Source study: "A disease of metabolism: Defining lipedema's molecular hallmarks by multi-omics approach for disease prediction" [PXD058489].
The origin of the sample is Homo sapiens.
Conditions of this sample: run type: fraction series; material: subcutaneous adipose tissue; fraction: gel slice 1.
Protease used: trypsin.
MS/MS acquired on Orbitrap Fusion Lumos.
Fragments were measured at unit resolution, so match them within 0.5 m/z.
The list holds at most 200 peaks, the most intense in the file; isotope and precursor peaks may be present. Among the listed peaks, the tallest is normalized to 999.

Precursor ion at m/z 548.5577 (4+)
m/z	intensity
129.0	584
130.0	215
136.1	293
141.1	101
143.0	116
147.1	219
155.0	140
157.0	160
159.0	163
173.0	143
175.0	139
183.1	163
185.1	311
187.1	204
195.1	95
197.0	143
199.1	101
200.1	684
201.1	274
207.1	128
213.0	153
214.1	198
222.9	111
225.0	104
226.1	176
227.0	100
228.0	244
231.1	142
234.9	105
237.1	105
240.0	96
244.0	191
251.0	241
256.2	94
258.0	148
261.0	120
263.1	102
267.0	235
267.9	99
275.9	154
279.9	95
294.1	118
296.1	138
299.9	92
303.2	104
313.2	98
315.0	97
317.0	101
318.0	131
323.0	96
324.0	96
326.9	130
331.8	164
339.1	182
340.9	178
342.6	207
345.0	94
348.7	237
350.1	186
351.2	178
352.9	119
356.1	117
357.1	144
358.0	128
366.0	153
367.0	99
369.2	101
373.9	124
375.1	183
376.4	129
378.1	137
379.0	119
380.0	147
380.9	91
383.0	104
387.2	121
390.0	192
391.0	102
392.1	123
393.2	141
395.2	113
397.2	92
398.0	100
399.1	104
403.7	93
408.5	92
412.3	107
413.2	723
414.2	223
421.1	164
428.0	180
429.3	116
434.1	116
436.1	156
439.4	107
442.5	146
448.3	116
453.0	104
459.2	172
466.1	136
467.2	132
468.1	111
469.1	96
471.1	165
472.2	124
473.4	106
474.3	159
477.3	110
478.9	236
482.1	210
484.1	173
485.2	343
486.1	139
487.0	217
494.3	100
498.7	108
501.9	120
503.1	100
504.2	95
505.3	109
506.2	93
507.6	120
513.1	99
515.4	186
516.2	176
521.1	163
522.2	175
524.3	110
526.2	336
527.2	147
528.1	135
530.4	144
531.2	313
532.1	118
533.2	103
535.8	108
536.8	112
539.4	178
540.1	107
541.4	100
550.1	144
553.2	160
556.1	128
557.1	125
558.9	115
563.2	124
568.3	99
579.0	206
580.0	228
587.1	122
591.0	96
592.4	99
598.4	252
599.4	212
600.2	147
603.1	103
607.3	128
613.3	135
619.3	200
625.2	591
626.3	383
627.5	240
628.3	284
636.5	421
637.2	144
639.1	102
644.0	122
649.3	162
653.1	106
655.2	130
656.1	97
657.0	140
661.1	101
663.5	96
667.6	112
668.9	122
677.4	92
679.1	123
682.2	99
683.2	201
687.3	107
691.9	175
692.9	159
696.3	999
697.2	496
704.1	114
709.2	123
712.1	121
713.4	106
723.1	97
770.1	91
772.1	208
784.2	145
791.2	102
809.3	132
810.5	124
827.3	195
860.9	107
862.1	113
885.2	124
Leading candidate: NIKDQLDKLGEQIAVIHEK (confidence 0.99)
Calculated monoisotopic mass: 2190.2008 Da | Cleavages seen: 8 of 18 | Observed mass: 2190.202 Da
Interpreted peaks:
y6: 696.3
y3: 413.2
a2: 200.1
y5: 625.2
y1-H2O: 129.0
y6 iso1: 697.2
y4: 526.2
b2: 228.0
y3 iso1: 414.2
y1: 147.1
b7: 827.3
b4: 471.1
y4 iso1: 527.2
y7 or b7-H2O: 809.3